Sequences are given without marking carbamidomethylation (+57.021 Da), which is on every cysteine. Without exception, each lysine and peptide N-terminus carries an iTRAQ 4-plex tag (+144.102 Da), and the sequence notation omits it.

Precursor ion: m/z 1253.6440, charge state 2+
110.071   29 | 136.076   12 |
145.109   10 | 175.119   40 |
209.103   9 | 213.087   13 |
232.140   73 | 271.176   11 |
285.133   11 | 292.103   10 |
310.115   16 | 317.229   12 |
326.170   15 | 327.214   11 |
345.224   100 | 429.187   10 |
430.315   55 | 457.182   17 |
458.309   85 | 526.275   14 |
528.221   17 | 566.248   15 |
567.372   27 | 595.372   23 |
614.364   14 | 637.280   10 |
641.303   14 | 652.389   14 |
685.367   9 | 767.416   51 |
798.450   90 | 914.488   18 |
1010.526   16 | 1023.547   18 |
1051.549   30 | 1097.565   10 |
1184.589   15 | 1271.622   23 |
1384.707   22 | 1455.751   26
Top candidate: SLLHGDFHALSSSPDLFSYIR (0.99)
Mods: only the fixed ones | Theoretical neutral mass: 2505.2774 Da | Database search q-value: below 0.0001 | From protein: Amino acid transporter heavy chain SLC3A2 (Slc3a2, P10852) | Organism: Mus musculus | Measured neutral mass: 2505.273 Da
Fragment ions: 110.071 -> immonium H, 136.076 -> immonium Y, 145.109 -> whole tag, 175.119 -> y1, 209.103 -> int(HA), 213.087 -> int(PD), 232.140 -> b1, 271.176 -> y2-NH3, 285.133 -> int(FH), 310.115 -> int(HGD), 317.229 -> a2, 326.170 -> int(PDL), 327.214 -> b2-H2O, 345.224 -> b2, 430.315 -> a3, 457.182 -> int(HGDF), 458.309 -> b3, 567.372 -> a4, 595.372 -> b4, 652.389 -> b5, 685.367 -> y5, 767.416 -> b6, 798.450 -> y6, 914.488 -> b7, 1010.526 -> y8, 1023.547 -> a8, 1051.549 -> b8, 1097.565 -> y9, 1184.589 -> y10, 1271.622 -> y11, 1384.707 -> y12, 1455.751 -> y13

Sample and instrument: Species of origin: Mus musculus. Recorded for this sample: material: sperm; itraq mix: Cmtm4 knockout and wild type. Proteins were subjected to digestion with trypsin. These spectra were measured on Q Exactive.